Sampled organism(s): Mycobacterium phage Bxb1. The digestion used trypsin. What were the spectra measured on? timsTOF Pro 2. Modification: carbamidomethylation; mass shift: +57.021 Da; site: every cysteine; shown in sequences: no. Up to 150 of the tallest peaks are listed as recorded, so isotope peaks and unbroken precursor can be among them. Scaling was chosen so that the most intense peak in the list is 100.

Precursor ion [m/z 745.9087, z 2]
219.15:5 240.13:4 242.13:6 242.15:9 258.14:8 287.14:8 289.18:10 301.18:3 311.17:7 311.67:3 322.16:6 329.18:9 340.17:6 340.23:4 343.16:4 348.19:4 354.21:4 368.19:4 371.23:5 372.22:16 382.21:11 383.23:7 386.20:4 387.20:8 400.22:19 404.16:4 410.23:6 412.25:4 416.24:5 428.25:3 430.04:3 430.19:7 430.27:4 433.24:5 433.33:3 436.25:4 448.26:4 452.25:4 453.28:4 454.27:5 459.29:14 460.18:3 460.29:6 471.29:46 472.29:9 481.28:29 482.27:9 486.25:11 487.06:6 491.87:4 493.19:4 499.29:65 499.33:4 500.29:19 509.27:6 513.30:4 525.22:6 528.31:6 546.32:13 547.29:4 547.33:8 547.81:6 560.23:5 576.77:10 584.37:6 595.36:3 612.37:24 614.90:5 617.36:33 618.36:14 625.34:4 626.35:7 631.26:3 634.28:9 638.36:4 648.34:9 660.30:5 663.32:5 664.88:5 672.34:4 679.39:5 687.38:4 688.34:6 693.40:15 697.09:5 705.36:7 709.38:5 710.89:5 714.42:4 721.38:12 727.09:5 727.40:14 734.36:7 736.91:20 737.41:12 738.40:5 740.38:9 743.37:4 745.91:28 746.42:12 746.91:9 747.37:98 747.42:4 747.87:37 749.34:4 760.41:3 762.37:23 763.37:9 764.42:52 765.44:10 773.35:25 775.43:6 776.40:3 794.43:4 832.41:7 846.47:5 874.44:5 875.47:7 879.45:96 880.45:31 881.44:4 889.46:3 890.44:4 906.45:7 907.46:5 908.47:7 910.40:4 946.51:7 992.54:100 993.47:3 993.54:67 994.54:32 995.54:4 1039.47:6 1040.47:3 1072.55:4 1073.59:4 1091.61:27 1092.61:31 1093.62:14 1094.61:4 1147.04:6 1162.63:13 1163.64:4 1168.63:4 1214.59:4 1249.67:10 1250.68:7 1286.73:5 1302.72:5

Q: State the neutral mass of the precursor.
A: 1489.803 Da; that is (m/z − 1.00728) times 2.

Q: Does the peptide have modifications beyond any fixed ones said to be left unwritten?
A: Negative.

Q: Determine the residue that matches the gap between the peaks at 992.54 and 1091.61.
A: The gap equals 99.07 and corresponds to valine (V), which has a residue mass of 99.07.

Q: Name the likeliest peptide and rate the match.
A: AGLSAVLDFASGIAAK (confident)

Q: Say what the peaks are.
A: 240.13 GLS-H2O internal | 242.15 b3 | 258.14 GLS internal | 289.18 y3 | 311.17 b4-H2O | 329.18 b4 | 371.23 LSAV internal | 372.22 a5 | 382.21 b5-H2O | 400.22 b5 | 459.29 y5 | 460.29 y5 iso1 | 471.29 a6 | 472.29 a6 iso1 | 481.28 b6-H2O | 499.29 b6 | 500.29 b6 iso1 | 528.31 y6-H2O | 546.32 y6 | 584.37 a7 | 612.37 b7 | 617.36 y7 | 618.36 y7 iso1 | 625.34 y13 2+ | 709.38 b8-H2O | 727.40 b8 | 736.91 precursor-H2O 2+ | 737.41 precursor-H2O 2+ iso1 | 745.91 precursor 2+ | 746.42 precursor 2+ iso1 | 764.42 y8 | 879.45 y9 | 880.45 y9 iso1 | 992.54 y10 | 993.54 y10 iso1 | 994.54 y10 iso2 | 995.54 y10 iso3 | 1073.59 y11-H2O | 1091.61 y11 | 1092.61 y11 iso1 | 1093.62 y11 iso2 | 1094.61 y11 iso3 | 1162.63 y12 | 1163.64 y12 iso1 | 1249.67 y13 | 1250.68 y13 iso1

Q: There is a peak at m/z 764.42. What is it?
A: m/z: 764.42 | Ion: y8 | Description: the last 8 residues (FASGIAAK), charge 1+